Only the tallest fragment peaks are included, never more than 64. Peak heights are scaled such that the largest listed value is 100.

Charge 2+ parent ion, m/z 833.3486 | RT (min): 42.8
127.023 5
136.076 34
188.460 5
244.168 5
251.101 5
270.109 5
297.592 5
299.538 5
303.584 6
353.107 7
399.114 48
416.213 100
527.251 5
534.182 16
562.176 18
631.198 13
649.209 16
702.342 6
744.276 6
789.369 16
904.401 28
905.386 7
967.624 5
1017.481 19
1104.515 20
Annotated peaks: immonium Y at 136.08 | internal-YS at 251.10 | internal-PGD at 270.11 | b4 at 399.11 | y4 at 416.21 | y5-NH3 at 527.25 | a5 at 534.18 | b5 at 562.18 | b6-H2O at 631.20 | b6 at 649.21 | y7 at 702.34 | b7-H2O at 744.28 | y8 at 789.37 | y9 at 904.40 | y10 at 1017.48 | y11 at 1104.52
Candidates:
1) [Gln->pyro-Glu]-QDGDYSLDSSAQPGDK, 90%
Modified residues: cyclisation to pyroglutamate on the N-terminus | Monoisotopic mass: 1664.6802 Da | Cleavages seen: 7 of 15 | From protein: 2-oxoadipate dehydrogenase complex component E1 (DHTKD1, A0A3Q1M6S6) | Protein positions: 310-325 | Observed mass: 1664.683 Da | Order not fixed by the main ion series: Q1-D4, S10-Q12, P13-K16

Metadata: Species sampled: Bos taurus. Sample conditions: strain: German Holstein; material: kidney cortex and medulla; medium: total mixed ration, 15% crude protein. Protease used: trypsin. The peptides were measured on Q Exactive HF.